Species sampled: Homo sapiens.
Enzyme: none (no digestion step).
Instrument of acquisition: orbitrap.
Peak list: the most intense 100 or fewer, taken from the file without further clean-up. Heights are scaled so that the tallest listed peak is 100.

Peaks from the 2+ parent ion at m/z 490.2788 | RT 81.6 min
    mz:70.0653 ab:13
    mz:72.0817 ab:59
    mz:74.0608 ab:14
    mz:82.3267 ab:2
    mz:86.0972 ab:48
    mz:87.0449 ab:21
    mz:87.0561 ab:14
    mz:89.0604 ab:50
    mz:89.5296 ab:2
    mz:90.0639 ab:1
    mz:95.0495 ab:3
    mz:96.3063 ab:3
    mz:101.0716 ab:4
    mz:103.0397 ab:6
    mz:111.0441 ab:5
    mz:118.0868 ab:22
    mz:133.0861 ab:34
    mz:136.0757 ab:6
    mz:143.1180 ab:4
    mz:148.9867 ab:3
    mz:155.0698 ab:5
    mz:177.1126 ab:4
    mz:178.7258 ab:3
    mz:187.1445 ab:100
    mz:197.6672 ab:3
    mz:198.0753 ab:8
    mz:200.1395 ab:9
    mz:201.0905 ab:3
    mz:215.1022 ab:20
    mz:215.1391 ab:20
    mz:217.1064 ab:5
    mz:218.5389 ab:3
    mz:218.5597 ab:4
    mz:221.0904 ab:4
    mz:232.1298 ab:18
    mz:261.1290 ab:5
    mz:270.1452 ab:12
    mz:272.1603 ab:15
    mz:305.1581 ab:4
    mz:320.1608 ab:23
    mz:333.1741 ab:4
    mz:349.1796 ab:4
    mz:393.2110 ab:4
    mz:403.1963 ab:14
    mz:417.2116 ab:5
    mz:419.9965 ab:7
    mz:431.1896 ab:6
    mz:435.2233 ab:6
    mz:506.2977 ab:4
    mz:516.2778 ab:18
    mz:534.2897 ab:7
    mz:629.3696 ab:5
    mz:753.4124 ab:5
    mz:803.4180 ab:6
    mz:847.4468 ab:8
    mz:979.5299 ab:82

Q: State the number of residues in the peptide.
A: 9 amino acid residues.

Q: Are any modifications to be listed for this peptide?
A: No, there is none to report.

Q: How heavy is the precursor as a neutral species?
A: Applying (m/z − 1.00728) × 2 yields 978.543 Da.

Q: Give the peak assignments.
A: y1 (118.0868), y2 (232.1298), y3 (333.1741), b2 (215.1391), b3 (272.1603), b4 (435.2233), b5 (534.2897), y2-NH3 (215.1022), b4-H2O (417.2116), b5-H2O (516.2778), b6-H2O (629.3696), a1 (74.0608), a2 (187.1445), a5 (506.2977), int. GY (221.0904), int. GYV (320.1608), V immonium (72.0817), L/I immonium (86.0972), N immonium (87.0561), Y immonium (136.0757)

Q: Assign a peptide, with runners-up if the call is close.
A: TIGYVLTNV
Estimated probability: 99%

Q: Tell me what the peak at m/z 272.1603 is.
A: What appears at m/z 272.1603 is b3, namely the first 3 residues (TIG), charge 1+.

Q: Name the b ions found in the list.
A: b2, b3, b4 and b5.

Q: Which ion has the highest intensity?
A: Identity of m/z 187.1445: a2 - the first 2 residues (TI), charge 1+, minus CO.